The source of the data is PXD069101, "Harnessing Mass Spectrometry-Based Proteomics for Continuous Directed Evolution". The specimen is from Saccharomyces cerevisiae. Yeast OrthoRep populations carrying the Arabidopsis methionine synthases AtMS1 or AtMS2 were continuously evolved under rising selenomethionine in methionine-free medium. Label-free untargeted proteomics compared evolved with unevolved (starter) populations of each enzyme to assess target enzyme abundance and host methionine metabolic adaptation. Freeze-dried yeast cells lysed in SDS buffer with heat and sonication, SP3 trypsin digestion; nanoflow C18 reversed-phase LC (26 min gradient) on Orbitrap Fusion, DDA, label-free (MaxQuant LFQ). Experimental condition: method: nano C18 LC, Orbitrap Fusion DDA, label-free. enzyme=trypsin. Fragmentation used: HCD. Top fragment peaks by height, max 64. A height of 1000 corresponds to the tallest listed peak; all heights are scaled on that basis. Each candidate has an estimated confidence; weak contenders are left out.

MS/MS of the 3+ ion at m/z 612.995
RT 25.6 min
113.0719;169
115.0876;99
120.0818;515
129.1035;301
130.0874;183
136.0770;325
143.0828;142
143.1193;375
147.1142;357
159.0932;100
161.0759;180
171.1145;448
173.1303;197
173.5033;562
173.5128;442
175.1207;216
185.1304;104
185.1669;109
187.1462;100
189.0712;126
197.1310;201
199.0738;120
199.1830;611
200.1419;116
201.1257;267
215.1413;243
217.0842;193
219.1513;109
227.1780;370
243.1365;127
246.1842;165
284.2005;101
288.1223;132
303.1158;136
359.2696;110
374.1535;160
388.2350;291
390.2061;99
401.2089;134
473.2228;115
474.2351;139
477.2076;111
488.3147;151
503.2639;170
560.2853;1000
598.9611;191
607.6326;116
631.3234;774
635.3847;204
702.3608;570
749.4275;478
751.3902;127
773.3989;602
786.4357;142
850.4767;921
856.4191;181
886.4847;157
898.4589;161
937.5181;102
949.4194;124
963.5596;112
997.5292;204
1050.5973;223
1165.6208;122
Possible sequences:
1) VALSEATDSLTNFELVK | 0.99
Mods: none; Calculated mass: 1835.9517 Da; Source protein: Sulfite reductase [NADPH] subunit beta (MET5, P47169); Organism: Saccharomyces cerevisiae; Observed mass: 1835.963 Da; Order taken from the database: V1-A2, S4-T7
What each peak is:
120.0818 → immonium F
129.1035 → y_1-18
130.0874 → y_1-17
143.1193 → a_2
147.1142 → y_1
171.1145 → b_2
246.1842 → y_2
284.2005 → b_3
288.1223 → internal SEA
359.2696 → y_3
390.2061 → internal FEL
401.2089 → internal ALSE
488.3147 → y_4
635.3847 → y_5
749.4275 → y_6
850.4767 → y_7
856.4191 → b_9-18
963.5596 → y_8
1050.5973 → y_9
1165.6208 → y_10